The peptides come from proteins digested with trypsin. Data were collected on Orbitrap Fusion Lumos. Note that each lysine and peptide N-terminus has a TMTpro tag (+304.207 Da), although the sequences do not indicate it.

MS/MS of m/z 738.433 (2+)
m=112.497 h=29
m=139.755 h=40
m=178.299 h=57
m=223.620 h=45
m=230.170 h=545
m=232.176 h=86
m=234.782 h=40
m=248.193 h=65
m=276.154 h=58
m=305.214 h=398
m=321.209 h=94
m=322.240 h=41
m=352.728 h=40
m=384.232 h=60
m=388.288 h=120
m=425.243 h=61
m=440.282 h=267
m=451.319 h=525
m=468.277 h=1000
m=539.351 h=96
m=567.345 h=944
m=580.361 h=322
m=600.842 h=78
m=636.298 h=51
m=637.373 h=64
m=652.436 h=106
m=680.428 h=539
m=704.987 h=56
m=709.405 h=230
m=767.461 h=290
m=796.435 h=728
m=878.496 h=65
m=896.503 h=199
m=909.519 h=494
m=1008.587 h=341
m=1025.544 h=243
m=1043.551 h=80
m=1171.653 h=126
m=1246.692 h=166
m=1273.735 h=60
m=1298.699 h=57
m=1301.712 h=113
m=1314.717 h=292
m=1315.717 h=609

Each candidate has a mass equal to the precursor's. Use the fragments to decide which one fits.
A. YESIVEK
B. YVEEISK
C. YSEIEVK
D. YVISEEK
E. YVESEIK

Choice D (YVISEEK).

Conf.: very high
Peak identities: 305.214 tag ion; 440.282 a_1; 451.319 y_1; 468.277 b_1; 539.351 a_2; 567.345 b_2; 580.361 y_2; 652.436 a_3; 680.428 b_3; 709.405 y_3; 767.461 b_4; 796.435 y_4; 878.496 b_5-18; 896.503 b_5; 909.519 y_5; 1008.587 y_6; 1025.544 b_6